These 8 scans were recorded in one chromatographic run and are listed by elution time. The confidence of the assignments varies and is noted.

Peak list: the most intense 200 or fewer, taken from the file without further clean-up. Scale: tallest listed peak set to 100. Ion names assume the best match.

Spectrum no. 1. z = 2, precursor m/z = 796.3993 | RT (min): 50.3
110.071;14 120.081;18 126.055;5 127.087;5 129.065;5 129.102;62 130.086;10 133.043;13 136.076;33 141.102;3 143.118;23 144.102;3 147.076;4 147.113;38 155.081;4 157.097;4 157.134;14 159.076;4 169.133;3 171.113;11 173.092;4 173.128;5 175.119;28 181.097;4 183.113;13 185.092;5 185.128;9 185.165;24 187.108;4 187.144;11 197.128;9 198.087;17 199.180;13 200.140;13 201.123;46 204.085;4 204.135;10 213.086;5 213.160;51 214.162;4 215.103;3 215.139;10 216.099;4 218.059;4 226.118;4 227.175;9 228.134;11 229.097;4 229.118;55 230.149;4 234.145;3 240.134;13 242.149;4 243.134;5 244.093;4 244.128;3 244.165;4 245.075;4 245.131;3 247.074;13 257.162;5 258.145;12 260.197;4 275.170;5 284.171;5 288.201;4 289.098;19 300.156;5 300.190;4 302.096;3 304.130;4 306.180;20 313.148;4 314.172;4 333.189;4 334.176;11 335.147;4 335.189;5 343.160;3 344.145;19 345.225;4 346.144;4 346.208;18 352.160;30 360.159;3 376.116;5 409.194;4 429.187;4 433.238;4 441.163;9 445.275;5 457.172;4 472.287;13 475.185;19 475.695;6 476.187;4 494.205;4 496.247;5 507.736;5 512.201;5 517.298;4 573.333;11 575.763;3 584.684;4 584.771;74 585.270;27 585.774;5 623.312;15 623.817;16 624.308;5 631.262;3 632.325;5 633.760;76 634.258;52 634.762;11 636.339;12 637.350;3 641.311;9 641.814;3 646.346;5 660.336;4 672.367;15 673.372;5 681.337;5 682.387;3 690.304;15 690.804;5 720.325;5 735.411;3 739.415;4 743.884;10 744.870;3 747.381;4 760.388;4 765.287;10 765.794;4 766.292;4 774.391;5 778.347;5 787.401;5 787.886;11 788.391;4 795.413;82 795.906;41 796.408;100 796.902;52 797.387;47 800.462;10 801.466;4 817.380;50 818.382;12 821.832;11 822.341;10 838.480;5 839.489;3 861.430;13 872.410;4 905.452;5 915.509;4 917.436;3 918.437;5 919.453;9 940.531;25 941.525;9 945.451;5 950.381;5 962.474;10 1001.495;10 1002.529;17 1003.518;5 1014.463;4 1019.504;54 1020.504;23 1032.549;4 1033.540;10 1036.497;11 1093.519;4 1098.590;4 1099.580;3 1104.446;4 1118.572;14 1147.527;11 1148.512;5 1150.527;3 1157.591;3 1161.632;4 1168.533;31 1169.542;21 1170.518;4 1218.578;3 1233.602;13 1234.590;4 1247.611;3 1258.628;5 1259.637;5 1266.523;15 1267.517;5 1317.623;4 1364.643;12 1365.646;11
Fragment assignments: y1 = 175.119; a2 = 201.123; b2 = 229.118; b3 = 344.145; y3 = 345.225; b4-H2O = 457.172; b4 = 475.185; b4+i = 476.187; y6 = 672.367; y6+i = 673.372; y12(2+) = 681.337; y7 = 800.462; y7+i = 801.466; y9 = 1002.529
Sequences that fit:
1. VEDMLSDKPTEIGR selected as M+2	0.80
2. anything else	0.20

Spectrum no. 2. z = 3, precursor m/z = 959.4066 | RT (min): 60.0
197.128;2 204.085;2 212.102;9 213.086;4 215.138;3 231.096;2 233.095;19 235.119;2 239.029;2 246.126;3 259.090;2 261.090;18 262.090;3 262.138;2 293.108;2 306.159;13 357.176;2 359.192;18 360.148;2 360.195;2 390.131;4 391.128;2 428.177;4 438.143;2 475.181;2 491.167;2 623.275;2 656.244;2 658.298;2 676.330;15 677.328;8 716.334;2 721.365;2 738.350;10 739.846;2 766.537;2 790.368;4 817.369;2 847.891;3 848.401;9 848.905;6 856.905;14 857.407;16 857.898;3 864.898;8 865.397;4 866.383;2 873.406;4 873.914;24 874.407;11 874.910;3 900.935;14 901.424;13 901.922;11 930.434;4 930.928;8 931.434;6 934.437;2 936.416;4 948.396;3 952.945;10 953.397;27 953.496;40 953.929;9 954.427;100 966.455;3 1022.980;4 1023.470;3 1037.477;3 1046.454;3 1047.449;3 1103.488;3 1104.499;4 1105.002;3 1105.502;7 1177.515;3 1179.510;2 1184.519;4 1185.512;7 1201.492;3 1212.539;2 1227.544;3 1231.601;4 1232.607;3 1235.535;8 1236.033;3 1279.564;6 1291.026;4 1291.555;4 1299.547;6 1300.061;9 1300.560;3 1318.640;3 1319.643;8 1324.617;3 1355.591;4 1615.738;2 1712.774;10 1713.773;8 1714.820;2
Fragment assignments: b2-CH4SO = 213.086; y2 = 262.138; y3 = 359.192; y3+i = 360.195; y6 = 676.330; y6+i = 677.328; y13(2+) = 739.846; y7 = 790.368; y15-H2O(2+) = 847.891; y15-NH3(2+) = 848.401; y15-NH3(2+)+i = 848.905; y15(2+) = 856.905; y15(2+)+i = 857.407; y16(2+) = 930.434; y16(2+)+i = 930.928; y16(2+)+2i = 931.434; y18(2+) = 1022.980; y19(2+) = 1104.499; y19(2+)+i = 1105.002; y19(2+)+2i = 1105.502; y10 = 1177.515; y20(2+) = 1184.519; y22-NH3(2+) = 1291.026; y22(2+) = 1299.547; y23-NH3(2+) = 1355.591; y14 = 1615.738; y15 = 1712.774; y15+i = 1713.773
Sequences that fit:
1. M(ox)EETC(cam)YNAFPHTVTSYHNPGYPDK selected as M+2	0.70
2. M(ox)EETC(cam)YN(deam)AFPHTVTSYHNPGYPDK selected as M+1	0.20

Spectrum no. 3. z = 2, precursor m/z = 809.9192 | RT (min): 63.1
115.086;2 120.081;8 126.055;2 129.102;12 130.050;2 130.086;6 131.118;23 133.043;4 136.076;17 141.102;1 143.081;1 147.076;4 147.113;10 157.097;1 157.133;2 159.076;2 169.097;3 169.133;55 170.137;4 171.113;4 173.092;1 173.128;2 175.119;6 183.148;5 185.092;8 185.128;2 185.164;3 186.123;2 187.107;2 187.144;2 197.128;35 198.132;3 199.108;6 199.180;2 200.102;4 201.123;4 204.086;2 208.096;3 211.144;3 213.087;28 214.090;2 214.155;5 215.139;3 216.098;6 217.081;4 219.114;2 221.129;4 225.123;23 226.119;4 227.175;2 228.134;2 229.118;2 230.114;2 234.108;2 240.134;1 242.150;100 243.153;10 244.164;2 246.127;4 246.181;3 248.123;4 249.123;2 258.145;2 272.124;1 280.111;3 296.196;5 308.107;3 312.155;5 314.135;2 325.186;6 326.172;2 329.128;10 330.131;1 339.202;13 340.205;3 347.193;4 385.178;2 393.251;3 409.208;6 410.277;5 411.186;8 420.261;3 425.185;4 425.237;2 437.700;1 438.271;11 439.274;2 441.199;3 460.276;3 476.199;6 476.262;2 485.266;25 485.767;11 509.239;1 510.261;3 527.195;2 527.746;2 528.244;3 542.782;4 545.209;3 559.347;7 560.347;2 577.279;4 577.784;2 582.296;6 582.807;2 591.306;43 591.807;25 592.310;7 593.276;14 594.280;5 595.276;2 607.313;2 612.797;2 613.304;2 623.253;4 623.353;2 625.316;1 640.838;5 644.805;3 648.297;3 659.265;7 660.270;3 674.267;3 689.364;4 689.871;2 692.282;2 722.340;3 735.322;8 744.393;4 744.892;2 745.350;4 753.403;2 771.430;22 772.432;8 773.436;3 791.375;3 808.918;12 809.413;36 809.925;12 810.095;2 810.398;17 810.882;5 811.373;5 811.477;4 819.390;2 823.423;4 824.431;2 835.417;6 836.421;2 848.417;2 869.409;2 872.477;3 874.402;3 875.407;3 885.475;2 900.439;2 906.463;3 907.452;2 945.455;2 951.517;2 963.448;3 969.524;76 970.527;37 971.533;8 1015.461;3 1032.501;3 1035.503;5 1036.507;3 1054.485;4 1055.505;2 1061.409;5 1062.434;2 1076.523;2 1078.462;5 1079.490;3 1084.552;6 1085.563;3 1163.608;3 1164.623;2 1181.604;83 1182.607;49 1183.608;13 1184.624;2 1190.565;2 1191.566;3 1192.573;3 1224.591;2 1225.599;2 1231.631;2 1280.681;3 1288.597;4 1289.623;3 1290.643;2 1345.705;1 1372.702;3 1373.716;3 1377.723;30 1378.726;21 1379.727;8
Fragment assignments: Imm-F = 120.081; y1-H2O = 129.102; y1-NH3 = 130.086; y1 = 147.113; y2 = 246.181; y3 = 393.251; b9(2+) = 527.746; b9(2+)+i = 528.244; b10(2+) = 577.279; b10(2+)+i = 577.784; b11(2+) = 612.797; b11(2+)+i = 613.304; b5 = 659.265; b5+i = 660.270; prec(2+) = 808.918; prec(2+)+i = 809.413; b7 = 869.409; b9 = 1054.485; b11 = 1224.591; b11+i = 1225.599
Sequences that fit:
1. REEEDPLGQVAFVK selected as M+2	0.35
2. anything else	0.65

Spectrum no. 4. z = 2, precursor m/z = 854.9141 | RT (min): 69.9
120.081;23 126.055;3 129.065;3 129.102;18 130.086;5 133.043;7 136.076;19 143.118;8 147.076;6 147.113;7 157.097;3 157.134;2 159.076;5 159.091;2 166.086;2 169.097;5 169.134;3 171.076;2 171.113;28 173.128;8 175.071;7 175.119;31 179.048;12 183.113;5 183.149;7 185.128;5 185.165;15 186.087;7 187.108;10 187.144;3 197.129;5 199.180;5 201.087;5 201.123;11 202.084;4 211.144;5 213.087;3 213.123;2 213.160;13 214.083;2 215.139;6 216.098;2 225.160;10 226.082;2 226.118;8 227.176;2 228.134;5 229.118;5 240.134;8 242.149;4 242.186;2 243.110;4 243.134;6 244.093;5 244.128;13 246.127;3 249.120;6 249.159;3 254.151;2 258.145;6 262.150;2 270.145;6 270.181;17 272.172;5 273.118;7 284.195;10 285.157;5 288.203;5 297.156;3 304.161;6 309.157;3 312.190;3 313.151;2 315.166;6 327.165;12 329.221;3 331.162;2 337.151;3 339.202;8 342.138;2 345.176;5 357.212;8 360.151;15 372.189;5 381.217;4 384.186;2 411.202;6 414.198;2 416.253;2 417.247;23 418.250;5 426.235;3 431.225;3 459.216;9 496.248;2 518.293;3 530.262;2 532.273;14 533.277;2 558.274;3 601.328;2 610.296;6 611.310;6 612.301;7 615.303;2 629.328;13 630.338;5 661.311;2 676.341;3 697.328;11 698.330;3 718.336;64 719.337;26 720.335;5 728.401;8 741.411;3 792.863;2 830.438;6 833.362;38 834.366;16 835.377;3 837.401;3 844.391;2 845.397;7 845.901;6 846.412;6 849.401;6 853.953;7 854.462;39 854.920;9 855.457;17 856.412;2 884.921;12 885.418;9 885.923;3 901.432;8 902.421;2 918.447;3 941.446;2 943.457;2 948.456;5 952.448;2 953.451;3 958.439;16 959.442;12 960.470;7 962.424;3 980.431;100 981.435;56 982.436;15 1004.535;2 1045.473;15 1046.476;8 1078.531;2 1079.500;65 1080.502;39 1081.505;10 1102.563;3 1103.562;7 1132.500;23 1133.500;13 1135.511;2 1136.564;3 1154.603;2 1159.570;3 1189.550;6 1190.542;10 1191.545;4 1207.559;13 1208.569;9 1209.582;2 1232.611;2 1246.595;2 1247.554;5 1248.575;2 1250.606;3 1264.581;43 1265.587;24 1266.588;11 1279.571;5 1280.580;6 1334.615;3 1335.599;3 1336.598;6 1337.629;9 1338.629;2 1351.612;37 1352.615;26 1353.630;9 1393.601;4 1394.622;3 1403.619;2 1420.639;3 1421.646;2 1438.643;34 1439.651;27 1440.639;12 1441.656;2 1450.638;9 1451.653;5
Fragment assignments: Imm-F = 120.081; int GV-CO = 129.102; a2 = 143.118; int SS-CO = 147.076; int GV = 157.097; int VS-H2O = 169.097; b2 = 171.113; int SS = 175.071; y1 = 175.119; int GQ = 186.087; int VS = 187.108; int DL-CO = 201.123; int LE-CO = 215.139; int GVS-H2O = 226.118; int QV = 228.134; int DL = 229.118; a3 = 242.186; int LE = 243.134; int GVS = 244.128; b3 = 270.181; int SGQ = 273.118; int GQV = 285.157; y2 = 304.161; a4 = 329.221; int GVSS = 331.162; b4-H2O = 339.202; b4 = 357.212; int SSGQ = 360.151; int SGQV = 372.189; y3 = 417.247; y3+i = 418.250; b5-H2O = 426.235; y4 = 532.273; y4+i = 533.277; a7 = 601.328; b7-H2O = 611.310; b7-NH3 = 612.301; b7 = 629.328; y5 = 661.311; y6 = 718.336; y6+i = 719.337; y6+2i = 720.335; b8 = 728.401; y7 = 833.362; y7+i = 834.366; y7+2i = 835.377; y8-H2O = 962.424; y8 = 980.431; y8+i = 981.435; y8+2i = 982.436; y9 = 1079.500; y9+i = 1080.502; y9+2i = 1081.505; y10-H2O = 1189.550; y10-NH3 = 1190.542; y10-NH3+i = 1191.545; y10 = 1207.559; y10+i = 1208.569; y10+2i = 1209.582; y11-NH3 = 1247.554; y11 = 1264.581; y11+i = 1265.587; y11+2i = 1266.588; y12 = 1351.612; y12+i = 1352.615; y12+2i = 1353.630; y13-H2O = 1420.639; y13-H2O+i = 1421.646; y13 = 1438.643; y13+i = 1439.651
Sequences that fit:
1. LGVSSGQVFDGEDLER selected as M+1	0.99
Bond coverage: 14 of 15 | Order not fixed by the main ion series: L1-G2

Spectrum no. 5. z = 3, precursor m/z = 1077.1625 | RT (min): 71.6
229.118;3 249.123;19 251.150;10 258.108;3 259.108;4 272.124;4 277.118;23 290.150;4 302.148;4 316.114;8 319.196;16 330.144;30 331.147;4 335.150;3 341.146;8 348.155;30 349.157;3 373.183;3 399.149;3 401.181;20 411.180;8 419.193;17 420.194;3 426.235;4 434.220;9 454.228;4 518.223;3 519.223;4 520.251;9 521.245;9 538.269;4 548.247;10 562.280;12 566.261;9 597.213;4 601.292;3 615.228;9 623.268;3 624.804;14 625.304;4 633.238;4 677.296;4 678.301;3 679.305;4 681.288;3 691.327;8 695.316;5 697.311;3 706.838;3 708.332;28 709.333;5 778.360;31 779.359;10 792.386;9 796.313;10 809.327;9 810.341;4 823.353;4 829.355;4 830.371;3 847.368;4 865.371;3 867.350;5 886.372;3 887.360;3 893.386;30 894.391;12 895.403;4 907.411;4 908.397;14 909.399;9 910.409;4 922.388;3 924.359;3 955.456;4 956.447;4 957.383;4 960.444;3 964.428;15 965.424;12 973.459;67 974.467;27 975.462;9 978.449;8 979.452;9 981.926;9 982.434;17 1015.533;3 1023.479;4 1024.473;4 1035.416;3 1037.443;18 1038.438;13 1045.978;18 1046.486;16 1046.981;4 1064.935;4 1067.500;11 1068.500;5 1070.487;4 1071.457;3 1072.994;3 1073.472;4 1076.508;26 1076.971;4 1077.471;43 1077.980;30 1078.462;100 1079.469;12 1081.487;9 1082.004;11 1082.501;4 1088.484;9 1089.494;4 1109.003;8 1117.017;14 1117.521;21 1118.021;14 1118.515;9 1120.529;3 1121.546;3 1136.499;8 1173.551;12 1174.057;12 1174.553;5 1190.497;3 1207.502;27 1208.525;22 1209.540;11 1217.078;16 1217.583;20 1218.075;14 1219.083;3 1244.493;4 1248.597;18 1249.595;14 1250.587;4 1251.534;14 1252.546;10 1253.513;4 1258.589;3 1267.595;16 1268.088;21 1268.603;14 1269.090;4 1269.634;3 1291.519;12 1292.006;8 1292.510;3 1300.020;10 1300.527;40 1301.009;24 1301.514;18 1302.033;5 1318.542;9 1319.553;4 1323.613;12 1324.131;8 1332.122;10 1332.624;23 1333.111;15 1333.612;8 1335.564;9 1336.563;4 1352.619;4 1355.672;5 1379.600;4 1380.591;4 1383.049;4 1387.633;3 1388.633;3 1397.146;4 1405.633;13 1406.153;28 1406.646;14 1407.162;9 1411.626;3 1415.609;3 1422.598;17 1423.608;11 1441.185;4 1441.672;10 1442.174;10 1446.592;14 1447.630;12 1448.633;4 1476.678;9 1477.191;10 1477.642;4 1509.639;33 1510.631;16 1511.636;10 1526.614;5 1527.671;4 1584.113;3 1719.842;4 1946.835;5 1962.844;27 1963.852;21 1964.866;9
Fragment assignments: a2 = 249.123; int QE = 258.108; b2-H2O = 259.108; b2 = 277.118; int FAA = 290.150; y3 = 319.196; b3-H2O = 330.144; b3-H2O+i = 331.147; int PEN = 341.146; b3 = 348.155; b3+i = 349.157; b4-H2O = 401.181; b4 = 419.193; b4+i = 420.194; int AKPE = 426.235; y4 = 434.220; int PENI = 454.228; a5 = 538.269; b5-H2O = 548.247; y5 = 562.280; b5 = 566.261; b12-H2O(2+) = 624.804; b12-H2O(2+)+i = 625.304; b6-H2O = 677.296; b6-H2O+i = 678.301; y6 = 691.327; b6 = 695.316; y7 = 778.360; y7+i = 779.359; b8-H2O = 865.371; y8 = 893.386; y8+i = 894.391; y9 = 964.428; y9+i = 965.424; b9-H2O = 978.449; b9-H2O+i = 979.452; y18(2+) = 981.926; y18(2+)+i = 982.434; y19-NH3(2+) = 1037.443; y19(2+) = 1045.978; y19(2+)+i = 1046.486; y19(2+)+2i = 1046.981; b10 = 1067.500; b10+i = 1068.500; y20-NH3(2+) = 1072.994; y20(2+) = 1081.487; y21(2+) = 1117.017; y21(2+)+i = 1117.521; y21(2+)+2i = 1118.021; y21(2+)+3i = 1118.515; b11-H2O = 1120.529; y22(2+) = 1173.551; y22(2+)+i = 1174.057; y22(2+)+2i = 1174.553; y11-NH3 = 1190.497; y11 = 1207.502; y23(2+) = 1217.078; y23(2+)+i = 1217.583; y23(2+)+2i = 1218.075; y24-H2O(2+) = 1258.589; y24(2+) = 1267.595; y24(2+)+i = 1268.088; y12-NH3 = 1318.542; y12-NH3+i = 1319.553; y25-NH3(2+) = 1323.613; y25(2+) = 1332.122; y25(2+)+i = 1332.624; y12 = 1335.564; y12+i = 1336.563; y26-NH3(2+) = 1397.146; y26(2+) = 1405.633; y13 = 1422.598; y13+i = 1423.608; y27(2+) = 1441.185; y28(2+) = 1476.678; y28(2+)+i = 1477.191; y14 = 1509.639; y14+i = 1510.631; y14+2i = 1511.636; b16 = 1719.842; y18 = 1962.844; y18+i = 1963.852; y18+2i = 1964.866
Sequences that fit:
1. EFAAFETSLAAKPENISSQENADSEQDTAK selected as M+1	0.99
Bond coverage: 22 of 29 | Order not fixed by the main ion series: E1-F2, P13-I16, E20-N21, T28-K30

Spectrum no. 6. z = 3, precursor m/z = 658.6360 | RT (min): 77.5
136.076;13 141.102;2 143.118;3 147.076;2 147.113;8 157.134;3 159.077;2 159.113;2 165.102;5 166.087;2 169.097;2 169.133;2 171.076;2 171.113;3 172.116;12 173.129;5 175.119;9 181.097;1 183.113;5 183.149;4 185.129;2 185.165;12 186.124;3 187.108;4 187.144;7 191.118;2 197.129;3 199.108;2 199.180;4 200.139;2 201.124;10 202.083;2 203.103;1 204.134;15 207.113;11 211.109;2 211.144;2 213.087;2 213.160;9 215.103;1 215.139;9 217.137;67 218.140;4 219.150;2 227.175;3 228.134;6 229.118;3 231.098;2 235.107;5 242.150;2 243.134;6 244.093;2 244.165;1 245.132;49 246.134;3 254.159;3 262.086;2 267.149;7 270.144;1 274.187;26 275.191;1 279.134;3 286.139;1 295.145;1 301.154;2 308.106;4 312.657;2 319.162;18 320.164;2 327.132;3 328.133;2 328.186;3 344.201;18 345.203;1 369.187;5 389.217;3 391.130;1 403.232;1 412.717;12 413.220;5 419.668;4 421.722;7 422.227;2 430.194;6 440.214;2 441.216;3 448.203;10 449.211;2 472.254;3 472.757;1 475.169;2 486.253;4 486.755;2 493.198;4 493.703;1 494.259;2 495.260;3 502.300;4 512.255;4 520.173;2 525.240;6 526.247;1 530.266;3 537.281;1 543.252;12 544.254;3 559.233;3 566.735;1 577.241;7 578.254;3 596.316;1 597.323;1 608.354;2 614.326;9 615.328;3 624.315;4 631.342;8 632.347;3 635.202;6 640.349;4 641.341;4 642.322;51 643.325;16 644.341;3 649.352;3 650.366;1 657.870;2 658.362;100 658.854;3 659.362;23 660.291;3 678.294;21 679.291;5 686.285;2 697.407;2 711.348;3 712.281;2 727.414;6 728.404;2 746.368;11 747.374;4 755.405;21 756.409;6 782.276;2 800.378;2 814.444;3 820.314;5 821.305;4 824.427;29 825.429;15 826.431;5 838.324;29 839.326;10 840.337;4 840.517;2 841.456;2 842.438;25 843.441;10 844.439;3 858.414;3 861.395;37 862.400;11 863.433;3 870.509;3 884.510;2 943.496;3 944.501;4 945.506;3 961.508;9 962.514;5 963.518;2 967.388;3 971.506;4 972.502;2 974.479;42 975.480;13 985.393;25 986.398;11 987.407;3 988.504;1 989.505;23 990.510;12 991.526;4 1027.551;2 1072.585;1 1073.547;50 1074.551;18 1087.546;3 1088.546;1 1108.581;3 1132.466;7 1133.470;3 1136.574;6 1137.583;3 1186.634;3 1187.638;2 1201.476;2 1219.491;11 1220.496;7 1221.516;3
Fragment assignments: y1 = 147.113; int IS-CO = 173.129; int IS-H2O = 183.113; int VI-CO = 185.165; y2-H2O = 186.124; y2-NH3 = 187.108; int IS = 201.124; int TE-CO = 203.103; y2 = 204.134; int SF-CO = 207.113; int PD = 213.087; int VI = 213.160; int TE = 231.098; int SF = 235.107; b2 = 254.159; int C(cam)T = 262.086; int FF-CO = 267.149; int FF = 295.145; int FC(cam) = 308.106; b6-H2O(2+) = 312.657; y3 = 319.162; y3+i = 320.164; b3 = 369.187; int C(cam)TE = 391.130; b8-H2O(2+) = 412.717; b8-H2O(2+)+i = 413.220; y7(2+) = 419.668; b8(2+) = 421.722; b8(2+)+i = 422.227; y4-H2O = 430.194; y4 = 448.203; y4+i = 449.211; int TEEN(deam) = 475.169; b9-H2O(2+) = 486.253; b9-H2O(2+)+i = 486.755; y8(2+) = 493.198; y8(2+)+i = 493.703; b9(2+) = 495.260; int C(cam)TEE = 520.173; b5-H2O = 525.240; b5-H2O+i = 526.247; b5 = 543.252; b5+i = 544.254; y5-H2O = 559.233; y9(2+) = 566.735; y5 = 577.241; a6 = 614.326; a6+i = 615.328; b6-H2O = 624.315; b6 = 642.322; b6+i = 643.325; y6 = 678.294; a7 = 727.414; b7 = 755.405; b7+i = 756.409; a8 = 814.444; y7-H2O = 820.314; y7-NH3 = 821.305; b8-H2O = 824.427; b8-H2O+i = 825.429; b8-H2O+2i = 826.431; y7 = 838.324; y7+i = 839.326; y7+2i = 840.337; b8 = 842.438; b8+i = 843.441; b8+2i = 844.439; a9 = 961.508; a9+i = 962.514; a9+2i = 963.518; y8-H2O = 967.388; y8 = 985.393; y8+i = 986.398; y8+2i = 987.407; b9 = 989.505; b9+i = 990.510; a10 = 1108.581; y9 = 1132.466; y9+i = 1133.470; b10 = 1136.574; b10+i = 1137.583; y10-H2O = 1201.476; y10 = 1219.491; y10+i = 1220.496
Sequences that fit:
1. RPDSSVISFFC(cam)TEEN(deam)GK	0.99
Mass error: +1.3 ppm | Bond coverage: 14 of 16 | Order not fixed by the main ion series: R1-P2

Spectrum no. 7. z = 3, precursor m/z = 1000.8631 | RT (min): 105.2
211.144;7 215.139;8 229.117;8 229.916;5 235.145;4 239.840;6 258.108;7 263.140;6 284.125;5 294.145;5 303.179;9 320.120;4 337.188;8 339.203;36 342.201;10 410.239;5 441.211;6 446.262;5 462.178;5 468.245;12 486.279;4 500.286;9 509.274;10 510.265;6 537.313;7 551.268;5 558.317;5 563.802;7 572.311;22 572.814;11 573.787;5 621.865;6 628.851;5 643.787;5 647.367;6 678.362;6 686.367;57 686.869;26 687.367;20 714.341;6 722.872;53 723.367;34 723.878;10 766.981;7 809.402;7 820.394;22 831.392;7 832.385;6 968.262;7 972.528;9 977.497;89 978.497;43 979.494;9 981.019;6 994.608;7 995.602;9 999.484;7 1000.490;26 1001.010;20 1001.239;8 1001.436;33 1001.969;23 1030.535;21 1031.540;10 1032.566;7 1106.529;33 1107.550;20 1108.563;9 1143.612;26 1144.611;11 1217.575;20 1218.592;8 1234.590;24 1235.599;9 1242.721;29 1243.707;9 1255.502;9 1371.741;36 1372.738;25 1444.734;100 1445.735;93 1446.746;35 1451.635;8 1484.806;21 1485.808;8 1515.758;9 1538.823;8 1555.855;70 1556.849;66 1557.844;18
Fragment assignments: none
Sequences that fit: unknown

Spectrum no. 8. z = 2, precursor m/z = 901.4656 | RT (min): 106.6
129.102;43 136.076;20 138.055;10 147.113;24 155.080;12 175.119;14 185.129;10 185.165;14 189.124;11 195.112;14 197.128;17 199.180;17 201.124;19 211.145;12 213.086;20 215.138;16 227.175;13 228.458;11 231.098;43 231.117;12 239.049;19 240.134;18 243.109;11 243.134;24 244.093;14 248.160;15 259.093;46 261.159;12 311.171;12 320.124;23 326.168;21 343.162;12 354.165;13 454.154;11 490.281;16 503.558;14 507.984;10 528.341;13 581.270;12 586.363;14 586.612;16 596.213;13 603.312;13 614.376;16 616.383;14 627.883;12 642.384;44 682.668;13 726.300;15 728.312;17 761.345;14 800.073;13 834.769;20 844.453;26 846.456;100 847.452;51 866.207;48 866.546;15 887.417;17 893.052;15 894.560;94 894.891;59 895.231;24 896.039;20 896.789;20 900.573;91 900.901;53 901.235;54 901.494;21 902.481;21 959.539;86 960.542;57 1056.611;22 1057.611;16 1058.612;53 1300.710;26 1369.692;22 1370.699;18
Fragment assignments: y1-H2O = 129.102; y1 = 147.113; a2 = 231.098; y2 = 248.160; b2 = 259.093; b3-H2O = 354.165; y4 = 490.281; b6-NH3 = 726.300; y8 = 846.456; y8+i = 847.452; y9 = 959.539; y9+i = 960.542; y10 = 1058.612; y12 = 1300.710
Sequences that fit:
1. EELENQVIGLADELTK selected as M+1	0.99
Bond coverage: 8 of 15 | Order not fixed by the main ion series: L3-E4, N5-Q6, G9-D12, E13-L14

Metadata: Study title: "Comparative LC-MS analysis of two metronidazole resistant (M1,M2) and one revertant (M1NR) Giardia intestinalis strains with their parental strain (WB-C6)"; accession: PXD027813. This sample is of Giardia lamblia ATCC 50803 origin. Sample details: material: trophozoite cells; medium: TYI-S-33; strain: WB-C6; genotype: parental, metronidazole sensitive. Protease used: trypsin. Data were collected with HCD fragmentation on Q Exactive Plus.